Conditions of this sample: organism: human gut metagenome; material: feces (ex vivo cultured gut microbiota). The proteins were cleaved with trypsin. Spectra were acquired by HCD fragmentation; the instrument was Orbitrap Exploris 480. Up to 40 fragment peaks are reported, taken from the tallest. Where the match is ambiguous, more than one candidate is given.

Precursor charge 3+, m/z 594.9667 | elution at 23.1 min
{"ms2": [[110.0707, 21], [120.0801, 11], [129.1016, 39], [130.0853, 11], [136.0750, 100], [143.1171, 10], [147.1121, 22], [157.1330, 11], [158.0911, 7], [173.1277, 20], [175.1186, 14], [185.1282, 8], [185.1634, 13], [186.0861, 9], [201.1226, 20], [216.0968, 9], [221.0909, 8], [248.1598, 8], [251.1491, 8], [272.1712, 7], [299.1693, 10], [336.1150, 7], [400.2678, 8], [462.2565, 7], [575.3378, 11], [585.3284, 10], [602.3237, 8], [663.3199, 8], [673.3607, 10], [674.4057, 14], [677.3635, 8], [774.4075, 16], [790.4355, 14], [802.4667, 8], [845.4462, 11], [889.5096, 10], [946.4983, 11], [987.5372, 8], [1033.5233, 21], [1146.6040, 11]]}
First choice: YGDTTVLSTATASDKPR
Probability correct: 0.99
Mods: none
Chemical formula: C75H123N21O29
Calculated mass: 1781.8796 Da
Matched intensity: 50%
Neutral mass: 1781.878 Da
Stretches of unproven order: Y1-G2, T4-V6, S13-D14
Identified fragments: 136.0750 is immonium Y | 158.0911 is y1-NH3 | 173.1277 is internal TV-CO | 175.1186 is y1 | 201.1226 is internal TV | 221.0909 is b2 | 272.1712 is y2 | 336.1150 is b3 | 400.2678 is y3 | 602.3237 is y5 | 673.3607 is y6 | 774.4075 is y7 | 845.4462 is y8 | 946.4983 is y9 | 1033.5233 is y10 | 1146.6040 is y11